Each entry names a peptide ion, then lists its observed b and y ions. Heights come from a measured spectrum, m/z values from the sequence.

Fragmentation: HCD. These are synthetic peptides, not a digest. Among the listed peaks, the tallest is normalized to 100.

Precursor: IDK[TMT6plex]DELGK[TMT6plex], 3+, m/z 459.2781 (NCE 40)
229.118: 6 "b2"
293.692: 1 "b3++"
351.205: 1 "b4++"
376.276: 28 "y1"
433.297: 100 "y2"
546.381: 34 "y3"
574.358: 11 "y6++"
586.376: 4 "b3"
631.871: 5 "y7++"
675.424: 5 "y4"
701.403: 16 "b4"
790.451: 3 "y5"
830.446: 7 "b5"

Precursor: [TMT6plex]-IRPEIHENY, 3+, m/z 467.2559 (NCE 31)
182.081: 14 "y1"
250.181: 3 "b2++"
296.124: 4 "y2"
343.254: 1 "b1"
363.229: 15 "b4++"
419.771: 15 "b5++"
488.301: 100 "b6++"
499.355: 1 "b2"
552.822: 46 "b7++"
609.843: 29 "b8++"
725.451: 7 "b4"
838.535: 7 "b5"

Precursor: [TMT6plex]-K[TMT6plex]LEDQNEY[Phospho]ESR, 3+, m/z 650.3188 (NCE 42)
175.119: 50 "y1"
262.151: 75 "y2"
294.218: 29 "b1++"
350.760: 13 "b2++"
391.194: 7 "y3"
415.281: 29 "b3++"
472.794: 100 "b4++"
536.824: 21 "b5++"
587.428: 7 "b1"
593.845: 28 "b6++"
634.223: 15 "y4"
658.367: 30 "b7++"
763.266: 6 "y5"
779.881: 3 "b8++"
829.555: 3 "b3"
877.309: 8 "y6"
944.582: 5 "b4"
1005.367: 3 "y7"
1120.394: 5 "y8"
1362.521: 3 "y10"
1558.755: 3 "b8"

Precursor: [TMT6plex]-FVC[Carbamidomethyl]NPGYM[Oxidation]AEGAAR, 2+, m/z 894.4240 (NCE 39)
175.119: 43 "y1"
246.156: 6 "y2"
317.193: 3 "y3"
374.215: 58 "y4"
377.239: 100 "b1"
476.307: 51 "b2"
503.257: 7 "y5"
574.294: 17 "y6"
636.338: 36 "b3"
750.381: 57 "b4"
847.433: 2 "b5"
904.455: 21 "b6"
1038.467: 2 "y10"
1067.518: 8 "b7"

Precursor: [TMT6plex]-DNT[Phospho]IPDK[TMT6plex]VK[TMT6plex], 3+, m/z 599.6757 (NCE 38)
345.197: 26 "b1"
376.276: 22 "y1"
416.805: 100 "y3++"
459.240: 13 "b2"
474.318: 3 "y4++"
475.344: 7 "y2"
522.845: 93 "y5++"
579.387: 51 "y6++"
640.254: 2 "b3"
726.915: 3 "y8++"
832.602: 2 "y3"
947.629: 2 "y4"
965.418: 2 "b6"
1044.682: 10 "y5"

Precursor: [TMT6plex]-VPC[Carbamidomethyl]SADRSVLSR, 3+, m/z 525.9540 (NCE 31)
175.119: 50 "y1"
329.239: 50 "b1"
359.222: 75 "y6++"
561.336: 25 "y5"
624.312: 100 "y11++"
657.856: 25 "b10++"
701.372: 50 "b11++"
859.418: 25 "b6"

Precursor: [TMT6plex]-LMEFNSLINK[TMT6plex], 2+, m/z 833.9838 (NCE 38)
343.254: 100 "b1"
376.276: 62 "y1"
474.295: 50 "b2"
490.319: 78 "y2"
603.337: 50 "b3"
716.487: 16 "y4"
750.406: 25 "b4"
803.519: 21 "y5"
864.449: 27 "b5"
917.562: 16 "y6"
951.481: 35 "b6"
1064.565: 34 "b7"
1177.649: 20 "b8"
1193.673: 9 "y8"
1291.692: 5 "b9"
1324.713: 14 "y9"

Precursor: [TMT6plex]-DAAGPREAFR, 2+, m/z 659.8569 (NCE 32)
175.119: 20 "y1"
345.197: 20 "b1"
393.224: 10 "y3"
487.762: 100 "y9++"
974.517: 10 "y9"
1144.595: 20 "b9"

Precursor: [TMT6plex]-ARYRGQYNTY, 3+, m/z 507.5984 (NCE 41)
182.081: 100 "y1"
229.158: 12 "b2++"
283.129: 32 "y2"
301.207: 14 "b1"
388.740: 12 "b4++"
417.251: 71 "b5++"
481.280: 39 "b6++"
562.812: 48 "b7++"
619.833: 98 "b8++"